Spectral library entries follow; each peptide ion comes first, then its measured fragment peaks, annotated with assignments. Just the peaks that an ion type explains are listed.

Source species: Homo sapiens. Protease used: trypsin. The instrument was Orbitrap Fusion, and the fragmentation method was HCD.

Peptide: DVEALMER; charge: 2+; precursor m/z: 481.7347
	(175.118 1383) y1
	(187.108 10000) a2
	(201.087 475) int. EA
	(215.102 1456) b2
	(304.160 520) y2
	(314.170 427) int. EAL
	(344.148 343) b3
	(418.176 336) y3-NH3
	(435.202 1980) y3
	(548.287 2266) y4
	(619.320 4727) y5
	(730.353 1141) y6-H2O
	(748.366 8501) y6
How sure: 99%

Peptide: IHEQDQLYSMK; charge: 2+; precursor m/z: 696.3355
	(251.150 7158) b2
	(365.185 2205) y3
	(528.250 2227) y4
	(639.788 10000) y10^2
	(751.340 3030) b6
	(1012.481 2681) y8
	(1141.529 7549) y9
How sure: 99%

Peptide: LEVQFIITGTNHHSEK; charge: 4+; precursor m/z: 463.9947
	(120.081 10000) imm. F
	(129.102 3234) y1-H2O
	(130.086 2918) y1-NH3
	(215.138 3824) a2
	(243.134 8985) b2
	(342.202 2518) b3
	(363.186 3139) y3
	(455.212 2677) y8^2
	(470.260 7217) b4
	(496.733 7474) y9-H2O^2
	(497.226 2792) y9-NH3^2
	(500.251 7121) y4
	(505.737 9428) y9^2
	(713.391 2624) b6-NH3
	(751.347 2622) y6
	(909.418 6375) y8
	(1010.466 7391) y9
How sure: 99%